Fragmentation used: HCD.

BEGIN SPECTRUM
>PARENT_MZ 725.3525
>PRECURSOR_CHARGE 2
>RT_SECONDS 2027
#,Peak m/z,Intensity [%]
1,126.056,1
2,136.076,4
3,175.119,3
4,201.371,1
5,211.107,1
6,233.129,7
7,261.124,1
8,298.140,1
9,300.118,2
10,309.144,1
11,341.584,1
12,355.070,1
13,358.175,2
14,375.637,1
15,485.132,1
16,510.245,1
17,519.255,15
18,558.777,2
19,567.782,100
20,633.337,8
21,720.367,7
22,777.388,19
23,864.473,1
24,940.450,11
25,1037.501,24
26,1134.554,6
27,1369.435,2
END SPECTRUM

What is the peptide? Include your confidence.
SDLPPYGSGSSVQR
Confidence in the match: firm, 99%

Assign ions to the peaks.
imm. Y = 136.076 | y1 = 175.119 | internal PY-CO = 233.129 | internal PY = 261.124 | b3-H2O = 298.140 | internal PPY = 358.175 | y10-H2O++ = 510.245 | y10++ = 519.255 | y11-H2O++ = 558.777 | y11++ = 567.782 | y6 = 633.337 | y7 = 720.367 | y8 = 777.388 | y9 = 940.450 | y10 = 1037.501 | y11 = 1134.554

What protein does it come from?
Alsin (ALS2, Q96Q42), residues 1012 to 1025.

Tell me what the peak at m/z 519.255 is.
The ion y10++ gives the peak at m/z 519.255; it corresponds to the last 10 residues (PYGSGSSVQR), charge 2+.

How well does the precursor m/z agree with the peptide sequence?
theoretical_mz=725.3521; error=+0.6 ppm.

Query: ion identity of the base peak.
It is y11++ at m/z 567.782: the last 11 residues (PPYGSGSSVQR), charge 2+.